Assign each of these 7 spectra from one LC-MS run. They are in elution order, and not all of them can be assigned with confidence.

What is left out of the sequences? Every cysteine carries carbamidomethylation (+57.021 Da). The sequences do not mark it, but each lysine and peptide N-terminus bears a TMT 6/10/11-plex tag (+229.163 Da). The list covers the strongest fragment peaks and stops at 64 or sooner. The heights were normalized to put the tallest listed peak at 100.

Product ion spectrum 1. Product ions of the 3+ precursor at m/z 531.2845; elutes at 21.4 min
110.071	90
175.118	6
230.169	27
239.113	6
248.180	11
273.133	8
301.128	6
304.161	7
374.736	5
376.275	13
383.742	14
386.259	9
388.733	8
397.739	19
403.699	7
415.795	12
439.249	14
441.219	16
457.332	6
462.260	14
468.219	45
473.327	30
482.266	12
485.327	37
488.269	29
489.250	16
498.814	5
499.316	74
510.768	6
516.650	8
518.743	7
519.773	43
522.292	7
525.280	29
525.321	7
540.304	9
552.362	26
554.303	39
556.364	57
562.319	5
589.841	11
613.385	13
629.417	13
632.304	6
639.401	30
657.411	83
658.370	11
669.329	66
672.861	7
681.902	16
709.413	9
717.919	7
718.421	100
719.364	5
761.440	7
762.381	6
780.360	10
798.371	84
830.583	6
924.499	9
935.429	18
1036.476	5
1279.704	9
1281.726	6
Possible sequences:
  VGVATHEDIHRE [99%]
Elemental formula: C65[13C]4H111N20[15N]O22
Fragment annotation:
110.071	90	immonium H
175.118	6	n/a
230.169	27	tag ion
239.113	6	TH internal
248.180	11	n/a
273.133	8	n/a
301.128	6	n/a
304.161	7	y2+
374.736	5	n/a
376.275	13	n/a
383.742	14	n/a
386.259	9	b2+
388.733	8	b6-H2O++
397.739	19	b6++
403.699	7	n/a
415.795	12	n/a
439.249	14	n/a
441.219	16	y3+
457.332	6	a3+
462.260	14	b7++
468.219	45	y7++
473.327	30	n/a
482.266	12	n/a
485.327	37	b3+
488.269	29	n/a
489.250	16	n/a
498.814	5	n/a
499.316	74	n/a
510.768	6	b8-H2O++
516.650	8	n/a
518.743	7	y8++
519.773	43	b8++
522.292	7	n/a
525.280	29	prec-H2O+++
525.321	7	n/a
540.304	9	n/a
552.362	26	n/a
554.303	39	y4+
556.364	57	b4+
562.319	5	n/a
589.841	11	n/a
613.385	13	n/a
629.417	13	a5+
632.304	6	y11++
639.401	30	b5-H2O+
657.411	83	b5+
658.370	11	n/a
669.329	66	y5+
672.861	7	n/a
681.902	16	n/a
709.413	9	n/a
717.919	7	n/a
718.421	100	n/a
719.364	5	n/a
761.440	7	n/a
762.381	6	n/a
780.360	10	y6-H2O+
798.371	84	y6+
830.583	6	n/a
924.499	9	n/a
935.429	18	y7+
1036.476	5	y8+
1279.704	9	n/a
1281.726	6	n/a

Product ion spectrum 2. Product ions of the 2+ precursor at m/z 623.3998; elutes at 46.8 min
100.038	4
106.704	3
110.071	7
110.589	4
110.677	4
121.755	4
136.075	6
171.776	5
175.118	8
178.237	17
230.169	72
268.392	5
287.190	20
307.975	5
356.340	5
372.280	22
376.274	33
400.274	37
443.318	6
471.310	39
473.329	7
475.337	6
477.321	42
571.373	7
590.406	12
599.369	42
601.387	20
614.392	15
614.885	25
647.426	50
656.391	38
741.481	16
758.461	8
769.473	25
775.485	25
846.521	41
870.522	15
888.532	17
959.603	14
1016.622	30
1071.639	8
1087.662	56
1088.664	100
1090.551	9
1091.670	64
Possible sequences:
  GLAQGITK [99%]
Elemental formula: C50[13C]8H102N12[15N]2O15
Fragment annotation:
100.038	4	n/a
106.704	3	n/a
110.071	7	n/a
110.589	4	n/a
110.677	4	n/a
121.755	4	n/a
136.075	6	n/a
171.776	5	n/a
175.118	8	n/a
178.237	17	n/a
230.169	72	tag ion
268.392	5	n/a
287.190	20	b1+
307.975	5	n/a
356.340	5	n/a
372.280	22	a2+
376.274	33	y1+
400.274	37	b2+
443.318	6	a3+
471.310	39	b3+
473.329	7	n/a
475.337	6	n/a
477.321	42	y2+
571.373	7	a4+
590.406	12	y3+
599.369	42	b4+
601.387	20	n/a
614.392	15	prec-H2O++
614.885	25	prec-NH3++
647.426	50	y4+
656.391	38	b5+
741.481	16	a6+
758.461	8	y5-NH3+
769.473	25	b6+
775.485	25	y5+
846.521	41	y6+
870.522	15	b7+
888.532	17	n/a
959.603	14	y7+
1016.622	30	n/a
1071.639	8	n/a
1087.662	56	n/a
1088.664	100	n/a
1090.551	9	n/a
1091.670	64	n/a

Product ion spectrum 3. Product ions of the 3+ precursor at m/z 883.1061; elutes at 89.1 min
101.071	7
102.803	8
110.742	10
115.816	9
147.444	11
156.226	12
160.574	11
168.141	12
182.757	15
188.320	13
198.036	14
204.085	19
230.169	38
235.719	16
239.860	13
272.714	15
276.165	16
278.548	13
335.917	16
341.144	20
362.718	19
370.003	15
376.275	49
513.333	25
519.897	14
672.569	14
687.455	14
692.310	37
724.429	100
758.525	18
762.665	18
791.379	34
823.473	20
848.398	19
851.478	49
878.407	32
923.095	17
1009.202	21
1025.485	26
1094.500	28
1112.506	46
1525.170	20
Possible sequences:
  MSEDVSFSPQDETQIPNHK [90%]
Elemental formula: C108[13C]8H181N27[15N]2O39S
Fragment annotation:
101.071	7	immonium Q
102.803	8	n/a
110.742	10	n/a
115.816	9	n/a
147.444	11	n/a
156.226	12	n/a
160.574	11	n/a
168.141	12	n/a
182.757	15	n/a
188.320	13	n/a
198.036	14	n/a
204.085	19	n/a
230.169	38	tag ion
235.719	16	n/a
239.860	13	n/a
272.714	15	n/a
276.165	16	n/a
278.548	13	n/a
335.917	16	n/a
341.144	20	PQD internal
362.718	19	y4++
370.003	15	n/a
376.275	49	y1+
513.333	25	y2+
519.897	14	n/a
672.569	14	n/a
687.455	14	n/a
692.310	37	b4+
724.429	100	y4+
758.525	18	n/a
762.665	18	n/a
791.379	34	b5+
823.473	20	n/a
848.398	19	n/a
851.478	49	n/a
878.407	32	b6+
923.095	17	n/a
1009.202	21	n/a
1025.485	26	b7+
1094.500	28	b8-H2O+
1112.506	46	b8+
1525.170	20	n/a

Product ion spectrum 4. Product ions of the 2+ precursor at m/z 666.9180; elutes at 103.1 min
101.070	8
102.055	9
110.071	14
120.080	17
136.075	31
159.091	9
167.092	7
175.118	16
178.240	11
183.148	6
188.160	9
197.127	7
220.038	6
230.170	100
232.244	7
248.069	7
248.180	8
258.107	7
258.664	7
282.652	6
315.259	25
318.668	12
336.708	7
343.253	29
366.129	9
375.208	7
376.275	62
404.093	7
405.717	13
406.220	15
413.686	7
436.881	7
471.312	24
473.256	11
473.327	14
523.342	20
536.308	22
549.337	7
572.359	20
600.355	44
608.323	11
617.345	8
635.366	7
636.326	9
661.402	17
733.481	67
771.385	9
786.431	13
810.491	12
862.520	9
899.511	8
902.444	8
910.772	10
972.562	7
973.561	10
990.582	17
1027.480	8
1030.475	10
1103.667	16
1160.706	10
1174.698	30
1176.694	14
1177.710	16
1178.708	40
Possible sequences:
  IQEPLFK [98%]
Elemental formula: C58[13C]8H107N11[15N]2O15
Fragment annotation:
101.070	8	immonium Q
102.055	9	immonium E
110.071	14	n/a
120.080	17	immonium F
136.075	31	n/a
159.091	9	n/a
167.092	7	n/a
175.118	16	n/a
178.240	11	n/a
183.148	6	n/a
188.160	9	n/a
197.127	7	n/a
220.038	6	n/a
230.170	100	tag ion
232.244	7	n/a
248.069	7	n/a
248.180	8	n/a
258.107	7	n/a
258.664	7	n/a
282.652	6	n/a
315.259	25	a1+
318.668	12	n/a
336.708	7	n/a
343.253	29	b1+
366.129	9	n/a
375.208	7	n/a
376.275	62	y1+
404.093	7	n/a
405.717	13	n/a
406.220	15	n/a
413.686	7	n/a
436.881	7	n/a
471.312	24	b2+
473.256	11	n/a
473.327	14	n/a
523.342	20	y2+
536.308	22	n/a
549.337	7	n/a
572.359	20	a3+
600.355	44	b3+
608.323	11	n/a
617.345	8	n/a
635.366	7	n/a
636.326	9	n/a
661.402	17	n/a
733.481	67	y4+
771.385	9	n/a
786.431	13	n/a
810.491	12	b5+
862.520	9	y5+
899.511	8	n/a
902.444	8	n/a
910.772	10	n/a
972.562	7	y6-H2O+
973.561	10	y6-NH3+
990.582	17	y6+
1027.480	8	n/a
1030.475	10	n/a
1103.667	16	n/a
1160.706	10	n/a
1174.698	30	n/a
1176.694	14	n/a
1177.710	16	n/a
1178.708	40	n/a

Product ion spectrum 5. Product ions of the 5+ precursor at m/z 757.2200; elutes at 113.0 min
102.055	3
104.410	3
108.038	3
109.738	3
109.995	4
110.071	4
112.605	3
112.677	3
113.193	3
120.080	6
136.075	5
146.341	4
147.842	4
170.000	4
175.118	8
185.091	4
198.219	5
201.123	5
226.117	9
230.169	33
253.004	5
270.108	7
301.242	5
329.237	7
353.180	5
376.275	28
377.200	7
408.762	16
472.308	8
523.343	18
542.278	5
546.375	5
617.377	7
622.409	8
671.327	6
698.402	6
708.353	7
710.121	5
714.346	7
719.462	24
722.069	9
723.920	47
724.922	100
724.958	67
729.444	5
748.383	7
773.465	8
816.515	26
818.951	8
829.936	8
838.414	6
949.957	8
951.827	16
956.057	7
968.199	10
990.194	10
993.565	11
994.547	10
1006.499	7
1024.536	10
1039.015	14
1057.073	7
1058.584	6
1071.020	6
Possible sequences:
  QMM[Oxidation]QVDEHARPQTTLEQLNKLPPVFK [50%]
  QM[Oxidation]MQVDEHARPQTTLEQLNKLPPVFK [40%]
These differ only in where the modification sits.
Fragment annotation (first sequence):
102.055	3	immonium E
104.410	3	n/a
108.038	3	n/a
109.738	3	n/a
109.995	4	n/a
110.071	4	immonium H
112.605	3	n/a
112.677	3	n/a
113.193	3	n/a
120.080	6	immonium F
136.075	5	n/a
146.341	4	n/a
147.842	4	n/a
170.000	4	n/a
175.118	8	n/a
185.091	4	n/a
198.219	5	n/a
201.123	5	n/a
226.117	9	n/a
230.169	33	tag ion
253.004	5	n/a
270.108	7	n/a
301.242	5	n/a
329.237	7	n/a
353.180	5	n/a
376.275	28	y1+
377.200	7	n/a
408.762	16	y5++
472.308	8	n/a
523.343	18	y2+
542.278	5	n/a
546.375	5	n/a
617.377	7	n/a
622.409	8	y3+
671.327	6	b15+++
698.402	6	n/a
708.353	7	n/a
710.121	5	n/a
714.346	7	b16+++
719.462	24	y4+
722.069	9	n/a
723.920	47	n/a
724.922	100	n/a
724.958	67	n/a
729.444	5	n/a
748.383	7	n/a
773.465	8	n/a
816.515	26	y5+
818.951	8	n/a
829.936	8	n/a
838.414	6	n/a
949.957	8	b14++
951.827	16	b20+++
956.057	7	n/a
968.199	10	n/a
990.194	10	n/a
993.565	11	n/a
994.547	10	n/a
1006.499	7	b15++
1024.536	10	n/a
1039.015	14	n/a
1057.073	7	n/a
1058.584	6	n/a
1071.020	6	b16++

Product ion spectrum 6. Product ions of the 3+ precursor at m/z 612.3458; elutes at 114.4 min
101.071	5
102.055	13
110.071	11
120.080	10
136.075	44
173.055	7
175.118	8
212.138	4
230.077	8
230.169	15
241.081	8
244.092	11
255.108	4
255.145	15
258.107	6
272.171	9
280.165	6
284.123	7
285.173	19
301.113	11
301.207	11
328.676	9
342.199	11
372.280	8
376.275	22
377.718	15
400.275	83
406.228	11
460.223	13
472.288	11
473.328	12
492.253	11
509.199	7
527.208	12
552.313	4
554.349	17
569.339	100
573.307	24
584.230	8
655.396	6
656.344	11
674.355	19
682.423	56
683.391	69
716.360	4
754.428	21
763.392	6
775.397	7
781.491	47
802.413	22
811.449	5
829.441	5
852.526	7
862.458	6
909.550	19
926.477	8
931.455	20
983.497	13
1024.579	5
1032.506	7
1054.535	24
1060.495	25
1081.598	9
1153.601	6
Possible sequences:
  AVPGEAGDGAVLPSLPR [99%]
Elemental formula: C78[13C]4H136N21[15N]O25
Fragment annotation:
101.071	5	n/a
102.055	13	immonium E
110.071	11	n/a
120.080	10	n/a
136.075	44	n/a
173.055	7	GD internal
175.118	8	y1+
212.138	4	n/a
230.077	8	GDG internal
230.169	15	tag ion
241.081	8	n/a
244.092	11	AGD internal
255.108	4	n/a
255.145	15	y2-NH3+
258.107	6	GEA internal
272.171	9	y2+
280.165	6	n/a
284.123	7	PGE internal
285.173	19	y5++
301.113	11	AGDG internal
301.207	11	b1+
328.676	9	n/a
342.199	11	n/a
372.280	8	a2+
376.275	22	n/a
377.718	15	n/a
400.275	83	b2+
406.228	11	n/a
460.223	13	n/a
472.288	11	y4+
473.328	12	n/a
492.253	11	n/a
509.199	7	n/a
527.208	12	PGEAGD internal
552.313	4	y5-NH3+
554.349	17	b4+
569.339	100	y5+
573.307	24	n/a
584.230	8	n/a
655.396	6	a5+
656.344	11	n/a
674.355	19	n/a
682.423	56	y6+
683.391	69	b5+
716.360	4	n/a
754.428	21	b6+
763.392	6	n/a
775.397	7	n/a
781.491	47	y7+
802.413	22	n/a
811.449	5	b7+
829.441	5	n/a
852.526	7	y8+
862.458	6	n/a
909.550	19	y9+
926.477	8	b8+
931.455	20	n/a
983.497	13	b9+
1024.579	5	y10+
1032.506	7	n/a
1054.535	24	b10+
1060.495	25	n/a
1081.598	9	y11+
1153.601	6	b11+

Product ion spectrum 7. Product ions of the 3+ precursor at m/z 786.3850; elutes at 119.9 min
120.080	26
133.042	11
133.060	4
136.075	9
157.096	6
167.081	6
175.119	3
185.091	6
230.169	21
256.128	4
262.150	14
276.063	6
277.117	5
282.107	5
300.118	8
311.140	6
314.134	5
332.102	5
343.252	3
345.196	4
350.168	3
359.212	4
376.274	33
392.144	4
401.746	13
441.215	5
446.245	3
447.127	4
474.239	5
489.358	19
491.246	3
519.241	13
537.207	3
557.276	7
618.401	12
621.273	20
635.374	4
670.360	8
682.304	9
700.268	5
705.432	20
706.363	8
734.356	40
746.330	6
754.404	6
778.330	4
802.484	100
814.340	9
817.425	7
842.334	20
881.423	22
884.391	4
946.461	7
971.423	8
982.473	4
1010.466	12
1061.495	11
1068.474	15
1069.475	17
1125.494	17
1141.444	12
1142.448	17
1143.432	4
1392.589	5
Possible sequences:
  DEM[Oxidation]IFEDCGNVPSEIK [99%]
Elemental formula: C95[13C]8H163N21[15N]2O35S2
Fragment annotation:
120.080	26	immonium F
133.042	11	immonium C(cam)
133.060	4	n/a
136.075	9	n/a
157.096	6	PS-CO internal
167.081	6	PS-H2O internal
175.119	3	n/a
185.091	6	PS internal
230.169	21	tag ion
256.128	4	n/a
262.150	14	n/a
276.063	6	DC internal
277.117	5	FE internal
282.107	5	n/a
300.118	8	n/a
311.140	6	n/a
314.134	5	PSE internal
332.102	5	CGN internal
343.252	3	n/a
345.196	4	b1+
350.168	3	n/a
359.212	4	n/a
376.274	33	y1+
392.144	4	FED internal
401.746	13	y5++
441.215	5	n/a
446.245	3	a2+
447.127	4	DCGN internal
474.239	5	b2+
489.358	19	y2+
491.246	3	n/a
519.241	13	n/a
537.207	3	n/a
557.276	7	b3-CH4SO+
618.401	12	y3+
621.273	20	b3+
635.374	4	n/a
670.360	8	b4-CH4SO+
682.304	9	n/a
700.268	5	n/a
705.432	20	y4+
706.363	8	a4+
734.356	40	b4+
746.330	6	n/a
754.404	6	n/a
778.330	4	n/a
802.484	100	y5+
814.340	9	n/a
817.425	7	b5-CH4SO+
842.334	20	n/a
881.423	22	b5+
884.391	4	n/a
946.461	7	n/a
971.423	8	n/a
982.473	4	a6+
1010.466	12	b6+
1061.495	11	b7-CH4SO+
1068.474	15	n/a
1069.475	17	n/a
1125.494	17	b7+
1141.444	12	n/a
1142.448	17	n/a
1143.432	4	n/a
1392.589	5	b10-CH4SO+

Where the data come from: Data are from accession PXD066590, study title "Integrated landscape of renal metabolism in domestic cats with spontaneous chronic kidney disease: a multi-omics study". Source organism: Felis catus. Recorded for this sample: material: kidney cortex. Digest: trypsin. The spectra were recorded on Orbitrap Fusion Lumos.